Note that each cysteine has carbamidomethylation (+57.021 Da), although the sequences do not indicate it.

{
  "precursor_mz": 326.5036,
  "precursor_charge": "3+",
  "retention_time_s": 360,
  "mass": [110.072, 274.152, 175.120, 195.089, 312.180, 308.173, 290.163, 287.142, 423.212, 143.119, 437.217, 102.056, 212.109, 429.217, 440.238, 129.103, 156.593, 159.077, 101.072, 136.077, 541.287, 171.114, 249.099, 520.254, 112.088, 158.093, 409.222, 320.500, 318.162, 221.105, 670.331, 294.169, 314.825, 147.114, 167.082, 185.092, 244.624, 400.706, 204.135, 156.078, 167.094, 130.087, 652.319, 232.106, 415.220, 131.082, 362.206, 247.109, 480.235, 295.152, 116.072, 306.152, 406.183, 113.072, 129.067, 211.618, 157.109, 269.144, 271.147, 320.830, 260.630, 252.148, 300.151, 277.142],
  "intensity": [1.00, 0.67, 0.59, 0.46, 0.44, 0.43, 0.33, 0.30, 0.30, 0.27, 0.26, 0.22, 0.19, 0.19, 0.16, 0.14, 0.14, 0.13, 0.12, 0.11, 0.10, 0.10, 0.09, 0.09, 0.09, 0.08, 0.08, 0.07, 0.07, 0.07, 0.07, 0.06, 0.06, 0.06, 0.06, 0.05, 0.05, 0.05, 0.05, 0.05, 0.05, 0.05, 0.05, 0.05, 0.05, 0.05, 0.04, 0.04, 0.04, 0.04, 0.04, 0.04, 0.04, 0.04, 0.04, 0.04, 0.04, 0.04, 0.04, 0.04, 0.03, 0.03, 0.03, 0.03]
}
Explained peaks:
110.072: Imm-H
175.120: y1
195.089: b2
312.180: y2
308.173: b3
290.163: b3-18
423.212: y3-17
143.119: int GL-28
437.217: b4
102.056: Imm-E
212.109: y3-17(2+)
440.238: y3
156.593: y2(2+)
101.072: Imm-Q
541.287: y4
171.114: int GL
520.254: b5-18
112.088: Imm-R-17
158.093: y1-17
409.222: a4
320.500: p-18(3+)
670.331: y5
294.169: y2-18
167.094: a2
652.319: y5-18
295.152: y2-17
157.109: y1-18
271.147: y4(2+)
320.830: p-17(3+)
260.630: b5-18(2+)
Peptide matches:
#1 HGLETQHR (prob. 99%)
PTMs: none | Intensity explained: 67% | Protein's organism: Homo sapiens | Observed mass: 976.489 Da

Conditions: The analysed material came from Homo sapiens. The sample: method: Q Exactive, LC-MS/MS. The peptides result from digestion with trypsin. For these spectra the fragmentation method was HCD.